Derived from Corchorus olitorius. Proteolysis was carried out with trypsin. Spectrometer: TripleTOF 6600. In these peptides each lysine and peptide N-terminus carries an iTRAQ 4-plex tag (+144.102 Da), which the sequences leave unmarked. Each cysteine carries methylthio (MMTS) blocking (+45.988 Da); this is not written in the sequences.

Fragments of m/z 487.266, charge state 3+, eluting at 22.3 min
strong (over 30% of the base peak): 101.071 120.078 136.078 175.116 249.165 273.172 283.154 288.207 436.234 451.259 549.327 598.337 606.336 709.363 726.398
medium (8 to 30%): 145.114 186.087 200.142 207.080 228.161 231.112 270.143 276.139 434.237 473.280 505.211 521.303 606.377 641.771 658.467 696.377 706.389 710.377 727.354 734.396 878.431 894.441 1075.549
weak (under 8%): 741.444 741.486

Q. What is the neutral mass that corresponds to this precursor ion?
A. Subtract 1.00728 from the m/z and multiply the result by 3: 1458.776 Da.

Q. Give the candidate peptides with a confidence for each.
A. QYLGQQFYLR - very strong, 99%

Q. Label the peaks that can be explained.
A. 101.071: immonium Q | 120.078: immonium F | 136.078: immonium Y | 145.114: whole tag | 175.116: y1+ | 186.087: GQ internal | 273.172: b1+ | 276.139: QF internal | 288.207: y2+ | 434.237: y3-NH3+ | 436.234: b2+ | 451.259: y3+ | 521.303: a3+ | 549.327: b3+ | 598.337: y4+ | 606.336: b4+ | 709.363: y5-NH3+ | 710.377: y5-NH3+ isotope | 726.398: y5+ | 734.396: b5+ | 894.441: y7-NH3+

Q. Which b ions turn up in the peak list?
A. b1, b2, b3, b4 and b5.

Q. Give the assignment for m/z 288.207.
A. It is y2+ at m/z 288.207: the last 2 residues (LR), charge 1+.

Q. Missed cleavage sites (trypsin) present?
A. None were missed.

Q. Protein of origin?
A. Multicopper oxidase, type 1 (COLO4_31793, A0A1R3H3K4), residues 501 to 510 (other genes whose proteins hold it: 2).